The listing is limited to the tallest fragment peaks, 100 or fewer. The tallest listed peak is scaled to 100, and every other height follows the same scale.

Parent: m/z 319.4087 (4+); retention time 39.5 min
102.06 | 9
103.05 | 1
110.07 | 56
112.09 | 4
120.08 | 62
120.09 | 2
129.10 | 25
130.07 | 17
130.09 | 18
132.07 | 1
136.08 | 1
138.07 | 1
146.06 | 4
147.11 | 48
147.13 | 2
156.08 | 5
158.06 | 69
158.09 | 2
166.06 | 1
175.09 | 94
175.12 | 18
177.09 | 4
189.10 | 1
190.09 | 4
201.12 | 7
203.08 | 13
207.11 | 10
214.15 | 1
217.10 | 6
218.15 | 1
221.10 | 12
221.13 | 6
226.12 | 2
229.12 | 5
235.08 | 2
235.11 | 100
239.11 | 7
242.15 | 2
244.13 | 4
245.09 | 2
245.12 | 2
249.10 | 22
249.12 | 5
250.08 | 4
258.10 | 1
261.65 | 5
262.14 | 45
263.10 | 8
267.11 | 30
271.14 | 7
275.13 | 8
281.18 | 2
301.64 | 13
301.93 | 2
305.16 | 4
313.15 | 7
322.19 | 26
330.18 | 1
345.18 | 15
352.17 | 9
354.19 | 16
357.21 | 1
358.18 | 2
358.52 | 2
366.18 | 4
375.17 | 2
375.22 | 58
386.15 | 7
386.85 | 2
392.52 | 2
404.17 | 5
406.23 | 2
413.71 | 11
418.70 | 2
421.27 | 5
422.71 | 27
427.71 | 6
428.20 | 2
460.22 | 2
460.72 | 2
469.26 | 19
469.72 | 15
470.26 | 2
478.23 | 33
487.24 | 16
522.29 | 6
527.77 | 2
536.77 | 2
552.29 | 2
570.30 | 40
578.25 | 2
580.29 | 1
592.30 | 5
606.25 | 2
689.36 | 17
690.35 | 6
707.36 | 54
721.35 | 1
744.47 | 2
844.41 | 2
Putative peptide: VCVEHHTFFR
Posterior probability: 0.99
Next best: none
Modified residues: none | Monoisotopic mass: 1273.6026 Da | Intensity explained: 53% | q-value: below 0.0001 | Order not fixed by the main ion series: none
Fragment assignments:
* 175.09 = a2
* 120.08 = immonium F
* 110.07 = immonium H
* 707.36 = y5
* 570.30 = y4
* 478.23 = y7-H2O(2+)
* 267.11 = internal EH
* 422.71 = y6(2+)
* 322.19 = y2
* 249.10 = internal EH-H2O
* 469.26 = y3
* 175.12 = y1
* 689.36 = y5-H2O
* 354.19 = y5(2+)
* 487.24 = y7(2+)
* 345.18 = y5-H2O(2+)
* 203.08 = b2
* 221.10 = internal HT-H2O
* 413.71 = y6-H2O(2+)
* 102.06 = immonium E
* 275.13 = internal HH
* 201.12 = internal VE-CO
* 239.11 = internal HT
* 221.13 = internal TF-CO
* 404.17 = internal EHH
* 249.12 = internal TF
* 229.12 = internal VE
* 366.18 = internal VEH
* 305.16 = y2-NH3
* 112.09 = immonium R-NH3
* 392.52 = y9(3+)
* 358.52 = y8(3+) iso1
* 552.29 = y4-H2O
* 536.77 = y8(2+)
* 358.18 = y8(3+)
* 844.41 = y6
* 158.09 = y1-NH3
* 527.77 = y8-H2O(2+)

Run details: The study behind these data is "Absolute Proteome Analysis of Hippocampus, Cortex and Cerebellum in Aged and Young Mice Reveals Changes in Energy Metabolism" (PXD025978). Source organism: Mus musculus. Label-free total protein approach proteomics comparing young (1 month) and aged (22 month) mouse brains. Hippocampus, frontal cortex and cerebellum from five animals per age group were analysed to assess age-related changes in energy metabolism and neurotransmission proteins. Sample details: strain: C57BL/10J; extract: SDS lysate, MED FASP LysC and trypsin digest. For digestion, trypsin was used. Mass spectrometer Q Exactive HF, fragmentation HCD.